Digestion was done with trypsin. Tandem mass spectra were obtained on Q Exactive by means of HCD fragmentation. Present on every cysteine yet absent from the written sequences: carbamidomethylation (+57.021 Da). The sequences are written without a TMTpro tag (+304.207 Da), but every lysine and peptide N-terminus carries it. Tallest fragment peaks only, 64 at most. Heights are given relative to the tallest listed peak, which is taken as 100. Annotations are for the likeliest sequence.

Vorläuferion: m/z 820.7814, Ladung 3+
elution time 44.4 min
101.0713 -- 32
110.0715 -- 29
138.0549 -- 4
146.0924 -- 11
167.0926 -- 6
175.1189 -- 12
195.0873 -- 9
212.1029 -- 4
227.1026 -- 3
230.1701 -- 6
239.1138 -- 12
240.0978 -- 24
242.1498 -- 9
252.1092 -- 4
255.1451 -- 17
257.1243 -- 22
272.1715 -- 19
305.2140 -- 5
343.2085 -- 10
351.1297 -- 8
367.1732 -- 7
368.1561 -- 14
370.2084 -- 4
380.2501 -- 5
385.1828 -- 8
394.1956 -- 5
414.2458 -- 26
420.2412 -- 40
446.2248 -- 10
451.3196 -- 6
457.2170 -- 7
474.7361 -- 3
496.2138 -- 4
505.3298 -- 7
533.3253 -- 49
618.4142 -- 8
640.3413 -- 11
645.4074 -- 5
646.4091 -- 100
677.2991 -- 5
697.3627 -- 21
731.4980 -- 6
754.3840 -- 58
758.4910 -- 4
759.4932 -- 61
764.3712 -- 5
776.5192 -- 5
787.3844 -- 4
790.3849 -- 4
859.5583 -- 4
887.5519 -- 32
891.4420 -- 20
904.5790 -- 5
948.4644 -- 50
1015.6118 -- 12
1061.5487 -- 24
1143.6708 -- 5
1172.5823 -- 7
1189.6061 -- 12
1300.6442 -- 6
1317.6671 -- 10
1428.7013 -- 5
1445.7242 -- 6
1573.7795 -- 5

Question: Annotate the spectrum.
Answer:
y1	175.1189
y2	272.1715
y3	343.2085
y4	414.2458
y6	640.3413
y7	697.3627
y8	754.3840
y9	891.4420
y9++	446.2248
y10	948.4644
y10++	474.7361
y11	1061.5487
y12	1189.6061
y13	1317.6671
y14	1445.7242
y15	1573.7795
b1	420.2412
b2	533.3253
b3	646.4091
b4	759.4932
b5	887.5519
b6	1015.6118
b7	1143.6708
y2-NH3	255.1451
y12-NH3	1172.5823
y13-NH3	1300.6442
y14-NH3	1428.7013
a2	505.3298
a3	618.4142
a4	731.4980
a5	859.5583
internal GH-CO	167.0926
internal GH	195.0873
internal GGP	212.1029
internal PE	227.1026
internal LQ	242.1498
internal GHG	252.1092
internal QQ	257.1243
internal LQQ	370.2084
internal QQQ	385.1828
immonium Q	101.0713
immonium H	110.0715
whole tag	305.2140

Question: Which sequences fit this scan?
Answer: DILLQQQQQLGHGGPEAAPR (0.99)